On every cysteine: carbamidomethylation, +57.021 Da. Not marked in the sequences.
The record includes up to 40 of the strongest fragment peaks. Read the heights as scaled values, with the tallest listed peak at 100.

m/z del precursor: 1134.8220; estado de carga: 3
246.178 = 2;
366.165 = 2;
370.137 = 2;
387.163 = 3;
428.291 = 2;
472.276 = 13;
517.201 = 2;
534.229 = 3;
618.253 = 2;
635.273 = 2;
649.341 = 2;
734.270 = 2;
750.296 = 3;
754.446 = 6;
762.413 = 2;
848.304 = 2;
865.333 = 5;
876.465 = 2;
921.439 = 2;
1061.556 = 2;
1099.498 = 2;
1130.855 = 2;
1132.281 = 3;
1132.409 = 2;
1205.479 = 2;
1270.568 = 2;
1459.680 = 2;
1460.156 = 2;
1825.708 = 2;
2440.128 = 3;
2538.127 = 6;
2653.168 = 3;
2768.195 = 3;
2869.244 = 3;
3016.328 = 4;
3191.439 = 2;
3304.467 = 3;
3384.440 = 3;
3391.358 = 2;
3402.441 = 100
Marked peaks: {"246.178": "y2", "370.137": "b4-NH3", "387.163": "b4", "472.276": "y4", "517.201": "b5-NH3", "534.229": "b5", "618.253": "b6-NH3", "635.273": "b6", "750.296": "b7", "754.446": "y7", "848.304": "b8-NH3", "865.333": "b8", "921.439": "y8", "1099.498": "y19^2", "1205.479": "b11", "1459.680": "y26-H3PO4^2", "1825.708": "b16", "2440.128": "y22-H3PO4", "2538.127": "y22", "2653.168": "y23", "2768.195": "y24", "2869.244": "y25", "3016.328": "y26", "3402.441": "prec"}
Ranked matches:
* SNGQFTDDPNEYDDNIVEDDVVS(ph)PGKPEVK (high, 90%)
Modified residues: phosphorylation on S23
Elemental formula: C141H213N36O60P
Monoisotopic mass: 3401.4460 Da
Precursor mass error: -0.5 ppm
Share of listed intensity explained: 84%
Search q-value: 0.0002
Residues the ladder does not order: S1-Q4, P9-E11, Y12-I16, V17-V22, P24-K26, P27-E28, V29-K30

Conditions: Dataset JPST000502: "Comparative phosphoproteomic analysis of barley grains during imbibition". Sample conditions: organism: Hordeum vulgare; strain: Golden Promise; material: embryo; extract: phosphopeptide enrichment (HAMMOC, titania). The digest was prepared with trypsin. Source instrument: TripleTOF 5600.